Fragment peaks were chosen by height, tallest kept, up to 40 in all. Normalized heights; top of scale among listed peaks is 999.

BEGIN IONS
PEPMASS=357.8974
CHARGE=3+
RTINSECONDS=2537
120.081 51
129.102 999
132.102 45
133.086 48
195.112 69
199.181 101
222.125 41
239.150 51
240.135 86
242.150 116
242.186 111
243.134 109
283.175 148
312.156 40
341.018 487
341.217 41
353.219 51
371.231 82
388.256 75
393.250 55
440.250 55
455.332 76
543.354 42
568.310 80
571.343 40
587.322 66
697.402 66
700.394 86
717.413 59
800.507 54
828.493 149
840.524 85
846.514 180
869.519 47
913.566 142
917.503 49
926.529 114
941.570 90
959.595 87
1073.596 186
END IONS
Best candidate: KLISELQKL (85%)
Theoretical neutral mass: 1070.6699 Da
Matched intensity: 12%
Bond coverage: 5 of 8
Order taken from the database: K1-L2, S4-E5, Q7-K8
Identified fragments: 132.102 is y1 +L | 388.256 is y3 +QK | 717.413 is y6 +SEL | 242.186 is b2 +KL | 571.343 is b5 +ISE | 371.231 is y3-NH3 | 700.394 is y6-NH3 | 543.354 is a5

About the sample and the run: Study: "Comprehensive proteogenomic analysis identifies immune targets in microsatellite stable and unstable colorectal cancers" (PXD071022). The origin of the sample is Homo sapiens. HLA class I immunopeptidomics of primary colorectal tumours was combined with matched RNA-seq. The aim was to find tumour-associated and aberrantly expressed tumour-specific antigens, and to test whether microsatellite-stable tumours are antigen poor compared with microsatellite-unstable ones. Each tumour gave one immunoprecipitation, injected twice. Experimental condition: material: primary tumor tissue (colon); clinical group: colorectal adenocarcinoma; extract: HLA class I peptides (W6/32 immunoprecipitation). These peptides were analyzed without prior protease digestion. Spectrometer: Orbitrap Ascend.